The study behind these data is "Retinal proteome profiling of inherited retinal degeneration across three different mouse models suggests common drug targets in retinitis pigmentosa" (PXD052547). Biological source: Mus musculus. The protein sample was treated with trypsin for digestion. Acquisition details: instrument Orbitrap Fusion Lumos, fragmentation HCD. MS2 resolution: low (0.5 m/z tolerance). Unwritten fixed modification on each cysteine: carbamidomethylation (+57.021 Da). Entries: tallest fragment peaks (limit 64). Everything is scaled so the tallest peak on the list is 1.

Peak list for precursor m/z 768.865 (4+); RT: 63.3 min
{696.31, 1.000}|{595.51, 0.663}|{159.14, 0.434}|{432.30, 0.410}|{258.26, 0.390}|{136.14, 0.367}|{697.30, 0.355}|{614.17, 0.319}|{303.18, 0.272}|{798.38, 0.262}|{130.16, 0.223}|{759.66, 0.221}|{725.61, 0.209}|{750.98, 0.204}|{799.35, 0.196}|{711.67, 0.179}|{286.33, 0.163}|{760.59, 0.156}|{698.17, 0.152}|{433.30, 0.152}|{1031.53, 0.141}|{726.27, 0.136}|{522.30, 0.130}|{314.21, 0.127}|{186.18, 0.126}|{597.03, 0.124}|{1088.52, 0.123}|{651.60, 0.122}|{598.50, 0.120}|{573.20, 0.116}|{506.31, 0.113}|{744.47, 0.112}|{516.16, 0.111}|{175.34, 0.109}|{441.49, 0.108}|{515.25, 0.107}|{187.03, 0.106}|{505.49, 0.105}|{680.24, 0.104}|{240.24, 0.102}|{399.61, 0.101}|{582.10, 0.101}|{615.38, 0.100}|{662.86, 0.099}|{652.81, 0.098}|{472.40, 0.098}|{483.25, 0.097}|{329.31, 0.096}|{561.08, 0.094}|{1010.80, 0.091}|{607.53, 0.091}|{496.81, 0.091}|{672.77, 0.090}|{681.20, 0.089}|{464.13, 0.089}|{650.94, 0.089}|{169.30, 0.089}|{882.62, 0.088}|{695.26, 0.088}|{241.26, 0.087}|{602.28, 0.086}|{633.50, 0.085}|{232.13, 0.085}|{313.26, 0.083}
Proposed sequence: LM[Oxidation]HPQPEDPAKESVQDEN[Deamidated]LVFEEFAR
Confidence in the match: speculative, 15%
Lower-ranked matches: LM[Oxidation]HPQPEDPAKESVQDENLVFEEFAR with an M+1 precursor - speculative, 10%; LM[Oxidation]HPQ[Deamidated]PEDPAKESVQDENLVFEEFAR - speculative, 10%; LM[Oxidation]HPQPEDPAKESVQ[Deamidated]DENLVFEEFAR - speculative, 10%
Fragment ions under the best match:
m/z 522.30: y4
m/z 798.38: y6
m/z 1088.52: b19^2+